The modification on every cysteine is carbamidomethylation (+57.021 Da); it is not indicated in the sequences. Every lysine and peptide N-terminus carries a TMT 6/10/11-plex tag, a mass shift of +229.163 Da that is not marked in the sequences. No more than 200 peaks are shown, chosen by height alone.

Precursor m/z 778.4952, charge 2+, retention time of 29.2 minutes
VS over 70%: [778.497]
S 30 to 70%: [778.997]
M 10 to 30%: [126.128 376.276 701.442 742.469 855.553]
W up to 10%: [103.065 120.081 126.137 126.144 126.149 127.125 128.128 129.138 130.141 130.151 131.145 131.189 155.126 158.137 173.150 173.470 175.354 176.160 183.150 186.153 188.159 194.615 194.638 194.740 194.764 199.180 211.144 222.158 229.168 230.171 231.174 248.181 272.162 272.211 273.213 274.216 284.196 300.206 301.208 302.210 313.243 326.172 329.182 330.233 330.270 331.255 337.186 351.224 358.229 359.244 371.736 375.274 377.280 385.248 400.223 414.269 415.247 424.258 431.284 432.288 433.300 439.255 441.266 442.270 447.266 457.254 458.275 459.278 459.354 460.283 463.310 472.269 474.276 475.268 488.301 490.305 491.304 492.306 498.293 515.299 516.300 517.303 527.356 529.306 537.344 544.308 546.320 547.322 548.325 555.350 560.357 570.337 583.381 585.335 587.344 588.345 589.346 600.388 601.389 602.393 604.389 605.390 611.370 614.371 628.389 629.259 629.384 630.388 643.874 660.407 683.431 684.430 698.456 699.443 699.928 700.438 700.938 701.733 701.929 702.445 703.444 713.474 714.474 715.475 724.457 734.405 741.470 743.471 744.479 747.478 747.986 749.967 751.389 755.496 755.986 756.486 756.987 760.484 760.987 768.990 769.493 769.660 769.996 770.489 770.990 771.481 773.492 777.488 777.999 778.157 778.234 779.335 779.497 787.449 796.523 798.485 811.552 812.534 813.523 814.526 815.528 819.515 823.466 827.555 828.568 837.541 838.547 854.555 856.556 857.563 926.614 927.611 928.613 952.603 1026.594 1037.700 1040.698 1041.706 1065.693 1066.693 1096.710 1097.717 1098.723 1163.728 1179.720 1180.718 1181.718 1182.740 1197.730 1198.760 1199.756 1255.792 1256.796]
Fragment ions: y1 at 376.276, y2 at 491.304, y3 at 604.389, y4 at 701.442, y5 at 814.526, y6 at 927.611, y7 at 1040.698, y8 at 1097.717, y9 at 1198.760, y10 at 1255.792, b1 at 301.208, b2 at 358.229, b3 at 459.278, b4 at 516.300, b5 at 629.384, b6 at 742.469, b7 at 855.553, b8 at 952.603, b9 at 1065.693, b10 at 1180.718, y2-NH3 at 474.276, y4-H2O at 683.431, y5-H2O at 796.523, b3-H2O at 441.266, b4-H2O at 498.293, b5-H2O at 611.370, b6-H2O at 724.457, b7-H2O at 837.541, a1 at 273.213, a2 at 330.233, a3 at 431.284, a4 at 488.301, a5 at 601.389, a6 at 714.474, a7 at 827.555, a9 at 1037.700, parent-H2O^2 at 769.493, parent^2 at 778.497, int IP-CO at 183.150, int IP at 211.144, int TGI at 272.162, int GII at 284.196, int PID at 326.172, int GTGI at 329.182, int TGII at 385.248, int IPID at 439.255, tag ion at 230.171, reporter ion at 126.128, reporter ion at 127.125, reporter ion at 128.128, reporter ion at 129.138, reporter ion at 130.141, reporter ion at 131.145, tag ion iso1 at 231.174, a1 iso1 at 274.216, b1 iso1 at 302.210, y1 iso1 at 377.280, a3 iso1 at 432.288, b3 iso1 at 460.283, y2 iso1 at 492.306, b4 iso1 at 517.303, a5 iso1 at 602.393, y3 iso1 at 605.390, b5 iso1 at 630.388, y4-H2O iso1 at 684.430, y4 iso1 at 702.445, y4 iso2 at 703.444, a6 iso1 at 715.475, b6 iso1 at 743.471, b6 iso2 at 744.479, parent-H2O^2 iso1 at 769.996, parent^2 iso1 at 778.997, parent^2 iso2 at 779.497, y5 iso1 at 815.528, b7-H2O iso1 at 838.547, b7 iso1 at 856.556, b7 iso2 at 857.563, y6 iso1 at 928.613, y7 iso1 at 1041.706, b9 iso1 at 1066.693, y8 iso1 at 1098.723, b10 iso1 at 1181.718, y9 iso1 at 1199.756, y10 iso1 at 1256.796
Possible sequences:
* AGTGIIIPIDK - 0.99
Calculated monoisotopic mass: 1554.9751 Da | Precursor mass error: +0.5 ppm | Explained intensity: 92% | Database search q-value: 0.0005 | Protein's organism: Chlamydomonas reinhardtii

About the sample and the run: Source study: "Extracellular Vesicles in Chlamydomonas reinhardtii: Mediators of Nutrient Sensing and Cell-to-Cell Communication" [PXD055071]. Species sampled: Chlamydomonas reinhardtii. Sample details: material: extracellular vesicles from culture medium. Enzyme used for proteolysis: trypsin. Acquisition: HCD on Orbitrap Fusion.